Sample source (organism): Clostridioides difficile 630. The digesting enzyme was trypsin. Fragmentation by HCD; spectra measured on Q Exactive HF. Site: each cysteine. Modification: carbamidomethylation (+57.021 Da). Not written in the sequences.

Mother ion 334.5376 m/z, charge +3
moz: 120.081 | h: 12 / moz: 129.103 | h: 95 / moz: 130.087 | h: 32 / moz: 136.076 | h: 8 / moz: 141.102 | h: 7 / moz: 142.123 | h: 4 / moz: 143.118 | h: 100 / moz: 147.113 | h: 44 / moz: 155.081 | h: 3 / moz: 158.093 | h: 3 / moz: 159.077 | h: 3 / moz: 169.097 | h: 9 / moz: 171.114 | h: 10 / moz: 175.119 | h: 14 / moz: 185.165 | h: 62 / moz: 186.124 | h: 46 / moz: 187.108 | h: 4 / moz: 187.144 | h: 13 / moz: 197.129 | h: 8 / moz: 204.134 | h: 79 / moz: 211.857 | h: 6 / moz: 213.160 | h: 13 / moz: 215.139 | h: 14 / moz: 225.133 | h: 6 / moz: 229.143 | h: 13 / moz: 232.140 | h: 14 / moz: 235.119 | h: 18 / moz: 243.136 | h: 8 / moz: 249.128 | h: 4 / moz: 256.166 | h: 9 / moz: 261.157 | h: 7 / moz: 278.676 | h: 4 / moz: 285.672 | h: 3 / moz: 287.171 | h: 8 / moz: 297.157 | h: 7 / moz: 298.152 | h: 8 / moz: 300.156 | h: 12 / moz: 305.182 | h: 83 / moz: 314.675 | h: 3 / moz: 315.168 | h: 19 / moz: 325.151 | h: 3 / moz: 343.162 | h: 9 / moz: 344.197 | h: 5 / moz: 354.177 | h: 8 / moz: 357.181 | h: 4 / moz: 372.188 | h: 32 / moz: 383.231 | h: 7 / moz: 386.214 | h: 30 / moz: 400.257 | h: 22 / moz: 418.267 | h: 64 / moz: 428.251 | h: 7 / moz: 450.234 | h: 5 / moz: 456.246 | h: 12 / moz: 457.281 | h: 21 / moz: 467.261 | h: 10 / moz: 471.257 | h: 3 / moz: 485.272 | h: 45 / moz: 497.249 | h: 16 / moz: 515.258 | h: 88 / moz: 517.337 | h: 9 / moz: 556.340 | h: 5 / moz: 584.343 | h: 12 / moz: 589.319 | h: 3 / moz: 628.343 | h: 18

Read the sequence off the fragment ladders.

The precursor ion (m/z 334.5376, charge 3+) has a neutral mass of 1000.591 Da.

Starting from water plus a proton (19.018), the y series reads from the C-terminus:
y1 147.113: +128.095 = K
y2 204.134: +57.021 = G
y3 305.182: +101.048 = T
y4 418.267: +113.085 = L/I
y5 517.337: +99.070 = V
From the end of the y ladder to the whole peptide (MH+): 484.26 = an open gap

b series from the N-terminal end, starting value H+ (1.007):
b2 186.124: +185.117 = a mass that would fit G + K
b 372.188: +186.064 = a mass that would fit W, or A + D, or E + G
b 485.272: +113.084 = L/I
b 584.343: +99.071 = V

These steps get as far as (185.117 Da)(186.064 Da)LVLTGK, leaving the gaps open. L is written for L/I.

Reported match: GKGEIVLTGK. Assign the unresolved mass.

GK weighs 185.116, for the gap of 185.117.
GE weighs 186.064, for the gap of 186.064.
Peptide mass: 1000.592 Da (calculated).

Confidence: 0.99
Peak identities:
y1-H2O	129.103
y1-NH3	130.087
y1	147.113
int. TG	159.077
b2-NH3	169.097
int. IV-CO	185.165
b2	186.124
y2-NH3	187.108
int. LT-CO	187.144
int. LT-H2O	197.129
y2	204.134
int. IV	213.160
int. LT	215.139
b3-H2O	225.133
int. EI	243.136
y3-H2O	287.171
int. KGE-H2O	297.157
int. GEI	300.156
y3	305.182
int. KGE	315.168
b4-H2O	354.177
b4	372.188
y4-H2O	400.257
y4	418.267
b9++	428.251
a5	457.281
b5-H2O	467.261
b5	485.272
y5	517.337
b6	584.343